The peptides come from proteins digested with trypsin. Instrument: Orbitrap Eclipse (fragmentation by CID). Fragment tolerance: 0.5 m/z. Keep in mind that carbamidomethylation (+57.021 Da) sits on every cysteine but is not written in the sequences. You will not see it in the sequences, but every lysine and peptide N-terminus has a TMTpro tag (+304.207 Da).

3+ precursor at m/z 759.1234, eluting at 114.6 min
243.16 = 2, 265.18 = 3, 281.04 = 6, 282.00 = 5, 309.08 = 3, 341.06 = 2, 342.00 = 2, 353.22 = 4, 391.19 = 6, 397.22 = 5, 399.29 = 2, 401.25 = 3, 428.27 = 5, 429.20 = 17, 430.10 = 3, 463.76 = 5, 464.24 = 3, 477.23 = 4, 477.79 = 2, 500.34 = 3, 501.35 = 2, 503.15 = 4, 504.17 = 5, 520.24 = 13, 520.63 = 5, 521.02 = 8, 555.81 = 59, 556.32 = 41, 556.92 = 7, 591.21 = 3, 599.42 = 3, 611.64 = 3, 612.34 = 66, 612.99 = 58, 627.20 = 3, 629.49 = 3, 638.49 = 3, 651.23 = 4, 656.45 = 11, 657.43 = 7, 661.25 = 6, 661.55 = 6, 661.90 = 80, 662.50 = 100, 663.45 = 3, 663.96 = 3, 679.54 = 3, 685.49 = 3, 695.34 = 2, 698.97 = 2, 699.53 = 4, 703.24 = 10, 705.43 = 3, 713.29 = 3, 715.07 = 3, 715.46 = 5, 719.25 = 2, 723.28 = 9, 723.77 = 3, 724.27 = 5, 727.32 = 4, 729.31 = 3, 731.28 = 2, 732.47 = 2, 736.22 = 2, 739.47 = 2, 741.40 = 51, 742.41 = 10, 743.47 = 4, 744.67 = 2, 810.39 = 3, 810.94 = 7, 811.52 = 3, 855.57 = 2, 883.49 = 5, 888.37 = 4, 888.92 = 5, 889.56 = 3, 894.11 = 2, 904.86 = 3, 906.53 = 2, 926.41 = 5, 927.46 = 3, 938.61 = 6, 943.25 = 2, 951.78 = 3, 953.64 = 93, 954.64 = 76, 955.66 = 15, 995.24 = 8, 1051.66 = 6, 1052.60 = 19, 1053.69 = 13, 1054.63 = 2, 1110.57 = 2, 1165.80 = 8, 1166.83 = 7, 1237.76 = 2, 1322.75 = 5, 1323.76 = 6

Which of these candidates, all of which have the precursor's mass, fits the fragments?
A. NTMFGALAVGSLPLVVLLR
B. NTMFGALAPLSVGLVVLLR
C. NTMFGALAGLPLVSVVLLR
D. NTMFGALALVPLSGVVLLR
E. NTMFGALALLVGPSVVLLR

Which one? D, NTMFGALALVPLSGVVLLR. b and y ions that find a matching peak: 10 for A, 11 for B, 11 for C, 17 for D and 11 for E.

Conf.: 99%
Fragment matches: 401.25 = y3 | 500.34 = y4 | 599.42 = y5 | 656.45 = y6 | 429.20 = y8++ | 953.64 = y9 | 1052.60 = y10 | 1165.80 = y11 | 739.47 = y15++ | 520.24 = b2 | 926.41 = b6 | 1110.57 = b8 | 555.81 = b8++ | 612.34 = b9++ | 1322.75 = b10 | 661.90 = b10++ | 927.46 = b6 isotope | 1053.69 = y10 isotope | 1166.83 = y11 isotope